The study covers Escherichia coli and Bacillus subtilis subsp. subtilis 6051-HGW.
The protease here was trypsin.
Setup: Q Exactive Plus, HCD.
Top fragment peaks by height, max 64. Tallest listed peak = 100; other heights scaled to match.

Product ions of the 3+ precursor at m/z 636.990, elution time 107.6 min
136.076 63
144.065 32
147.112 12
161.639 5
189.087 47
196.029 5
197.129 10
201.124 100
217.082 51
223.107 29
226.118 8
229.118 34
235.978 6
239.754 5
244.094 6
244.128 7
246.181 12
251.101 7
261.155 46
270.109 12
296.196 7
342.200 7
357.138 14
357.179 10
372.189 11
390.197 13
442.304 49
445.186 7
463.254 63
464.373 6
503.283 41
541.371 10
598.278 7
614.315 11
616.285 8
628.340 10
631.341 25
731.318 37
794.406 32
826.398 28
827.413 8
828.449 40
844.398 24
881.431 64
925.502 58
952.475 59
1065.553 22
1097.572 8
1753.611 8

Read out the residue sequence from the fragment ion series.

The uncharged mass of the precursor at m/z 636.990 (3+) is 1907.948 Da.

The y series is read from the C-terminus and starts from water plus a proton (19.018):
y1 147.112: +128.094 = K
y2 261.155: +114.043 = N
y3 390.197: +129.042 = E
y4 503.283: +113.086 = L/I
y5 631.341: +128.058 = Q
y6 794.406: +163.065 = Y
y7 881.431: +87.025 = S
y8 952.475: +71.044 = A
y9 1065.553: +113.078 = L/I
Delta (MH+ - last y): 843.40 = a stretch of undetermined residues

b series (read from the N-terminus; start 1.007, a proton):
b2 217.082: +216.075 = a gap that fits D + T, or E + S (order open)
b? 616.285: +399.203 = a stretch of undetermined residues
b? 731.318: +115.033 = D
b? 844.398: +113.080 = L/I

These singly charged ions give only part of the sequence: {216.075}{399.203}DLLASYQLENK. L is written for L/I.

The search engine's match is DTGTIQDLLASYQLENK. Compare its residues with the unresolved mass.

216.075 = DT (calculated 216.075)
399.203 = GTIQ (calculated 399.212)
Peptide mass: 1907.948 Da (calculated).

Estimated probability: 99%
Peaks accounted for: imm. Y = 136.076, y1 = 147.112, a2 = 189.087, b2 = 217.082, int SY-CO = 223.107, int QD = 244.094, y2-NH3 = 244.128, int SY = 251.101, y2 = 261.155, b4-H2O = 357.138, y3-H2O = 372.189, y3 = 390.197, y4 = 503.283, b6-H2O = 598.278, y5-NH3 = 614.315, b6 = 616.285, y5 = 631.341, b7 = 731.318, y6 = 794.406, b8-H2O = 826.398, b8 = 844.398, y7 = 881.431, y8 = 952.475, y9 = 1065.553
Another precursor seems to contribute: DLLSEYDFPGDDVPVVK (3+, m/z 636.65): b2 = 229.118, y2 = 246.181, b3 = 342.200, y4 = 442.304, y5 = 541.371, y8 = 828.449, y9 = 925.502